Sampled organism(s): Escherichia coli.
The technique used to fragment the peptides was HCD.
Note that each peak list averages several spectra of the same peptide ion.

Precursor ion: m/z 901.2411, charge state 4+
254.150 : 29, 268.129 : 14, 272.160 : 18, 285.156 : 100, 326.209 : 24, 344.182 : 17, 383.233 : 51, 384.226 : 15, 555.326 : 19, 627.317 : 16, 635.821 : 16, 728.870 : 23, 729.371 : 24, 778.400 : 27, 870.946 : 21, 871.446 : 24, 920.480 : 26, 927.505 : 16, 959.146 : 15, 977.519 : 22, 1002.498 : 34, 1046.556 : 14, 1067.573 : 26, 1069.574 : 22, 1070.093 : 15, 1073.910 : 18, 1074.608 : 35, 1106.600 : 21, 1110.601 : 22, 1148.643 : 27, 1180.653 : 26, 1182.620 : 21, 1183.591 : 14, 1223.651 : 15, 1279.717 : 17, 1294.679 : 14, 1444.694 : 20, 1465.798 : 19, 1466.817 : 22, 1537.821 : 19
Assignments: [(285.156, "b3"), (1002.498, "b10-NH3"), (254.150, "int(ISA-H2O)"), (1180.653, "y11"), (920.480, "b18(2+)"), (1067.573, "y10"), (871.446, "b17(2+) iso1"), (1466.817, "y13 iso1"), (1106.600, "y31(3+)"), (870.946, "b17(2+)"), (1465.798, "y13"), (272.160, "int(ISA)"), (1279.717, "y12"), (635.821, "b12(2+)"), (627.317, "b6"), (384.226, "b4"), (268.129, "b3-NH3")]
Ranked matches:
- NAVVNEIAHAHNISAAQVLLAWVISHQGVMAIPK: fairly confident, 90%
PTMs: none
Chemical formula: C162H261N47O44S
Matched intensity: 47%
Backbone bonds with an ion: 10 of 33
Taxon: Escherichia coli
Order taken from the database: N1-V3, N5-E6, I7-N12, I13-Q17, L19-A21, S25-K34